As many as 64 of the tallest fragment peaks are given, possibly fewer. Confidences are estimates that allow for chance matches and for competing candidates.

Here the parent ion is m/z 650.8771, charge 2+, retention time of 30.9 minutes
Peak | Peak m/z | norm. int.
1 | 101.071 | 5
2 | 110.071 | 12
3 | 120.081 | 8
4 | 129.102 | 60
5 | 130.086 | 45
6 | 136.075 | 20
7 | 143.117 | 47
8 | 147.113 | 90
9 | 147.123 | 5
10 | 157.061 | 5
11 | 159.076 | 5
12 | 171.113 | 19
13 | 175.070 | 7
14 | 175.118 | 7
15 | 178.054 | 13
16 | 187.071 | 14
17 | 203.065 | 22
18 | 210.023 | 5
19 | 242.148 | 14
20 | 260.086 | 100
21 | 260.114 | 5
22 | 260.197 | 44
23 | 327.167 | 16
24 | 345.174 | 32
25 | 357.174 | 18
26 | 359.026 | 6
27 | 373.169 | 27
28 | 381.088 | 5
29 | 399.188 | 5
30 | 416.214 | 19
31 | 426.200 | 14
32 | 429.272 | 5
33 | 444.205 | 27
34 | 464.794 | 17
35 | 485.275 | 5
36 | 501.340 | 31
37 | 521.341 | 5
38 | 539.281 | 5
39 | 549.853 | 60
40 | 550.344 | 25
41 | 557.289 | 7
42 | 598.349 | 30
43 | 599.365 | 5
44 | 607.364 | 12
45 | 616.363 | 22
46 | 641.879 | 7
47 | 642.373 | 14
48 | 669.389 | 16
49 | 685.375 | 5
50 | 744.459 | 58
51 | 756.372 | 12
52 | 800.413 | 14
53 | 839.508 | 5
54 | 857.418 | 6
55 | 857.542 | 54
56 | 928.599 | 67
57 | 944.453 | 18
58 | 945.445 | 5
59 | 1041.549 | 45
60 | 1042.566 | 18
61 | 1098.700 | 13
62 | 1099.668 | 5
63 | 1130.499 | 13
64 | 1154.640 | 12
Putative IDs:
  SDGLALKDQLIK: 0.99
Modifications: none; Theoretical neutral mass: 1299.7398 Da; Species: Bacillus subtilis; Precursor neutral mass: 1299.740 Da
Peak annotations: 101.071 [Imm-Q] | 129.102 [y1-H2O] | 130.086 [y1-NH3] | 143.117 [int(GL-CO)] | 147.113 [y1] | 171.113 [int(GL)] | 175.070 [a2] | 203.065 [b2] | 242.148 [int(QL)] | 260.086 [b3] | 260.197 [y2] | 345.174 [a4] | 357.174 [int(DQL)] | 373.169 [b4] | 416.214 [a5] | 426.200 [b5-H2O] | 429.272 [y7++] | 444.205 [b5] | 464.794 [y8++] | 501.340 [y4] | 521.341 [y9++] | 539.281 [b6-H2O] | 549.853 [y10++] | 557.289 [b6] | 598.349 [y5-H2O] | 607.364 [y11++] | 616.363 [y5] | 641.879 [precursor-H2O++] | 642.373 [precursor-NH3++] | 685.375 [b7] | 744.459 [y6] | 800.413 [b8] | 857.542 [y7] | 928.599 [y8] | 1041.549 [b10] | 1098.700 [y10] | 1154.640 [b11]

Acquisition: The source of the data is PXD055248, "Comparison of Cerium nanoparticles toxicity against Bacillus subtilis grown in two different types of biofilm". The sample was obtained from Bacillus subtilis. Sample conditions: strain: NCIB3610. The digest was prepared with trypsin. Acquisition instrument: Q Exactive.